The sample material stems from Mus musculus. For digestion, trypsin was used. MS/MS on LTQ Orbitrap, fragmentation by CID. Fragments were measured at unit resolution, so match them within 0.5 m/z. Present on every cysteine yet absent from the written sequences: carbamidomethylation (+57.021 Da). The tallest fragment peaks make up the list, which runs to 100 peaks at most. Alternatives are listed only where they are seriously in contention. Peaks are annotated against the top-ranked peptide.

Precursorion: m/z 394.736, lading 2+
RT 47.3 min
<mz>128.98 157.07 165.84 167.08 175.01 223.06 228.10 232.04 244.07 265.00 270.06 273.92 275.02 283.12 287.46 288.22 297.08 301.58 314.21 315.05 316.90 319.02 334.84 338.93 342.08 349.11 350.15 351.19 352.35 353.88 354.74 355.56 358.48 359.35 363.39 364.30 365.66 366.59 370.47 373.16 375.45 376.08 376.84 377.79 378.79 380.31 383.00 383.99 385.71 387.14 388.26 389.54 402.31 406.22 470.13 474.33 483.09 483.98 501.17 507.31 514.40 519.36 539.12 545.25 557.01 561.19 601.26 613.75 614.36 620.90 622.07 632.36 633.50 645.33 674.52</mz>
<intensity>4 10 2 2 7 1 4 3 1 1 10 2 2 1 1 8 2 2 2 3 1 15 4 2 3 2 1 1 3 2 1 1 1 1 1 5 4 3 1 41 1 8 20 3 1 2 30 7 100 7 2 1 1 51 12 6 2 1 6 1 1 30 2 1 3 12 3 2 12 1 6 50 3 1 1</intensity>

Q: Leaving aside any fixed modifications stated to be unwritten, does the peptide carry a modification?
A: The answer is yes: carbamylation on the N-terminus.

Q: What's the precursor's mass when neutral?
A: 787.457 Da [(m/z − 1.00728) × 2].

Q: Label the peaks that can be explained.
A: 175.01 [y1]; 232.04 [y2]; 319.02 [y3]; 406.22 [y4]; 519.36 [y5]; 632.36 [y6]; 157.07 [b1]; 270.06 [b2]; 383.00 [b3]; 470.13 [b4]; 614.36 [b6]; 501.17 [y5-H2O]; 539.12 [b5-H2O]; 128.98 [a1]; 385.71 [precursor-H2O²⁺]; 383.99 [b3 iso1]; 633.50 [y6 iso1]

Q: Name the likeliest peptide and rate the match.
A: (carb)-ILLSSGR
ID confidence: 90%

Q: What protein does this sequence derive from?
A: T-complex protein 1 subunit beta (Cct2, P80314), residues 51 to 57.

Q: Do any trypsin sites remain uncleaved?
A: Count: 0.